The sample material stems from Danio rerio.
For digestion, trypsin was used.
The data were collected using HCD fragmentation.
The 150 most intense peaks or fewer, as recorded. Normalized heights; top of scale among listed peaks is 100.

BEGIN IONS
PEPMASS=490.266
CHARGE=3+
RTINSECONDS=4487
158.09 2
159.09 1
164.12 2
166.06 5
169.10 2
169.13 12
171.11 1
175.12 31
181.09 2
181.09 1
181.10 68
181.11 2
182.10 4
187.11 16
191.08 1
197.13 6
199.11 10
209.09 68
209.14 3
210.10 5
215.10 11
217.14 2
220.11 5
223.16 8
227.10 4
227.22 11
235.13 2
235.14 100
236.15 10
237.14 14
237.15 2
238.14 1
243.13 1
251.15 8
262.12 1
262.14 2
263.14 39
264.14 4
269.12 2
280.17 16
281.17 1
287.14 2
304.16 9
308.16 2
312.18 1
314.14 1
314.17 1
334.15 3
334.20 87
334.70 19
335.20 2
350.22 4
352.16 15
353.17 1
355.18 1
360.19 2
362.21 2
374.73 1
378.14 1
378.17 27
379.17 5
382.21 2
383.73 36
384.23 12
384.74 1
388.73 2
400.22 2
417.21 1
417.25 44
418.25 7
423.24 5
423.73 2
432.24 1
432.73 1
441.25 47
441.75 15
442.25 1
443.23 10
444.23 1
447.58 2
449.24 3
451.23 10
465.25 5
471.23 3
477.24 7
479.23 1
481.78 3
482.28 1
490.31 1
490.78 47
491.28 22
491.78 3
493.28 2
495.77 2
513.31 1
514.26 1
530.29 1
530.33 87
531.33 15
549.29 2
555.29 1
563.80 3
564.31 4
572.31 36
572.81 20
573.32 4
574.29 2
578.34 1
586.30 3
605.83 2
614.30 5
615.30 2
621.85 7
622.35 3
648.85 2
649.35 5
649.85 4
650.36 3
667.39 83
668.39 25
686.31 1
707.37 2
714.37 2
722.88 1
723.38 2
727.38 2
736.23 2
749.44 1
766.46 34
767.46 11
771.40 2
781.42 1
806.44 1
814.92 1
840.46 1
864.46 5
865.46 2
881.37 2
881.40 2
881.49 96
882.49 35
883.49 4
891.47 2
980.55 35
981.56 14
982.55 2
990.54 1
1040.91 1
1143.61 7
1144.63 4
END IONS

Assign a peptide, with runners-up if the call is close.
EPVYVDVHILER, near certain

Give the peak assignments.
175.12 (y(1)); 304.16 (y(2)); 417.25 (y(3)); 530.33 (y(4)); 667.39 (y(5)); 334.20 (y(5)^2+); 766.46 (y(6)); 383.73 (y(6)^2+); 881.49 (y(7)); 441.25 (y(7)^2+); 980.55 (y(8)); 1143.61 (y(9)); 572.31 (y(9)^2+); 621.85 (y(10)^2+); 227.10 (b(2)); 158.09 (y(1)-NH3); 287.14 (y(2)-NH3); 400.22 (y(3)-NH3); 513.31 (y(4)-NH3); 650.36 (y(5)-NH3); 374.73 (y(6)-H2O^2+); 864.46 (y(7)-NH3); 432.24 (y(7)-H2O^2+); 432.73 (y(7)-NH3^2+); 481.78 (y(8)-H2O^2+); 563.80 (y(9)-NH3^2+); 209.09 (b(2)-H2O); 308.16 (b(3)-H2O); 471.23 (b(4)-H2O); 199.11 (a(2)); 169.13 (internal PV-CO); 187.11 (internal VD-CO); 197.13 (internal PV); 209.14 (internal VH-CO); 215.10 (internal VD); 223.16 (internal HI-CO); 235.14 (internal VY-CO); 237.14 (internal VH); 243.13 (internal LE); 251.15 (internal HI); 263.14 (internal VY); 314.17 (internal VDV); 350.22 (internal VHI); 352.16 (internal DVH); 360.19 (internal PVY); 362.21 (internal VYV); 378.17 (internal YVD); 451.23 (internal VDVH); 465.25 (internal DVHI); 477.24 (internal VYVD); 493.28 (internal HILE); 574.29 (internal PVYVD); 210.10 (b(2)-H2O isotope); 236.15 (internal VY-CO isotope); 237.15 (internal VY-CO 2nd isotope); 238.14 (internal VH isotope); 264.14 (internal VY isotope); 334.70 (y(5)^2+ isotope); 335.20 (y(5)^2+ 2nd isotope); 353.17 (internal DVH isotope); 379.17 (internal YVD isotope); 384.23 (y(6)^2+ isotope); 384.74 (y(6)^2+ 2nd isotope); 418.25 (y(3) isotope); 441.75 (y(7)^2+ isotope); 442.25 (y(7)^2+ 2nd isotope); 482.28 (y(8)-H2O^2+ isotope); 531.33 (y(4) isotope); 572.81 (y(9)^2+ isotope); 573.32 (y(9)^2+ 2nd isotope); 622.35 (y(10)^2+ isotope); 668.39 (y(5) isotope); 767.46 (y(6) isotope); 865.46 (y(7)-NH3 isotope); 882.49 (y(7) isotope); 883.49 (y(7) 2nd isotope); 981.56 (y(8) isotope); 982.55 (y(8) 2nd isotope); 1144.63 (y(9) isotope)

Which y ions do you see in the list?
y1, y2, y3, y4, y5, y6, y7, y8, y9 and y10.

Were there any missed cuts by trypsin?
Missed cleavages: none.